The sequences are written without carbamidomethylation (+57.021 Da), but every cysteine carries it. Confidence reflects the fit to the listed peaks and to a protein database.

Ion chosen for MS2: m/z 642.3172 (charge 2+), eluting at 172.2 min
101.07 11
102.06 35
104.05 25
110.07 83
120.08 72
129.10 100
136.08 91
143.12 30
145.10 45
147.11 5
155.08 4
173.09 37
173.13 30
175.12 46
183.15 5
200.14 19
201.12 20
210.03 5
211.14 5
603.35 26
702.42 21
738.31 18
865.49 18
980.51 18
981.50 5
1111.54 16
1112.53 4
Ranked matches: {"TAMDYVVESLR": "99%"}
Molecular formula: C55H90N14O19S
Mass error: -2.3 ppm
Share of listed intensity explained: 55%
Bonds covered: 6 of 10
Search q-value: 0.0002
Source protein: Transcriptional regulator, GntR family (PP_4345, Q88EV7)
Residues: 18-28
Stretches of unproven order: T1-A2, V7-L10
Fragment ions: 102.06 imm(E); 104.05 imm(M); 136.08 imm(Y); 145.10 a2; 155.08 b2-H2O; 173.09 b2; 173.13 SL-CO internal; 175.12 y1; 201.12 SL internal; 603.35 y5; 702.42 y6; 865.49 y7; 980.51 y8; 1111.54 y9

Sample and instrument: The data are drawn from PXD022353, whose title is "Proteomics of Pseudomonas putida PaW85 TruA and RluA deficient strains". Sample species: Pseudomonas putida KT2440. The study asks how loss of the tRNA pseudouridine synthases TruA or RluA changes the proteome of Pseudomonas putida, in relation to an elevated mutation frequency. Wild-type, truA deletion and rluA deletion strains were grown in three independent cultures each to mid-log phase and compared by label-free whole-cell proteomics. Recorded for this sample: strain: PaW85 (KT2440 isogenic); material: whole cells; genotype: truA deletion; medium: M9 glucose + casamino acids; time: mid-log phase. Enzyme: trypsin. Acquisition was done on LTQ Orbitrap XL.